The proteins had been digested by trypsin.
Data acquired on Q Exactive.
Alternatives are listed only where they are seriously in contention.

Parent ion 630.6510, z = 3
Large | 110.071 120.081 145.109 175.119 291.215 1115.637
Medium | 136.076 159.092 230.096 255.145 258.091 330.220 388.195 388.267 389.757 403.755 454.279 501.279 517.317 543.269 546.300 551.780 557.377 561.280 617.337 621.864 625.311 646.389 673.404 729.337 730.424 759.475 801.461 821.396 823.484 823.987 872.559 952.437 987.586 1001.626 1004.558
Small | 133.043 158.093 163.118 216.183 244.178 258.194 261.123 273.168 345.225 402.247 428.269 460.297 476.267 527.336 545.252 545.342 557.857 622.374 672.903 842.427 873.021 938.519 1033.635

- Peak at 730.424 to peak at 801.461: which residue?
  The residue mass of alanine (A) is 71.037, which matches the gap of 71.037.

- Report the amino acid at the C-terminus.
  R = arginine.

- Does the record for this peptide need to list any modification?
  Yes, the peptide is modified: an iTRAQ 4-plex tag on the N-terminus.

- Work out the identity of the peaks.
  - 175.119: y1
- 546.300: y6
- 617.337: y7
- 730.424: y8
- 801.461: y9
- 938.519: y10
- 561.280: b3
- 821.396: b5
- 952.437: b6
- 545.252: b7++
- 158.093: y1-NH3
- 543.269: b3-H2O
- 110.071: imm H
- 136.076: imm Y
- 159.092: imm W
- 145.109: intact tag

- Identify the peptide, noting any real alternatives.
  [iTRAQ4plex]-WETPYMHALAAAAASR
Probability: 99%

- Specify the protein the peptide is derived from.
  Guanidinoacetate N-methyltransferase (Gamt, O35969), residues 45 to 60.

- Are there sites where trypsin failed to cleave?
  No missed cleavages.

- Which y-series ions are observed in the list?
  y1, y6, y7, y8, y9 and y10.

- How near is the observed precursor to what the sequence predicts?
  The calculated m/z is 630.6531, so the error is -3.4 ppm.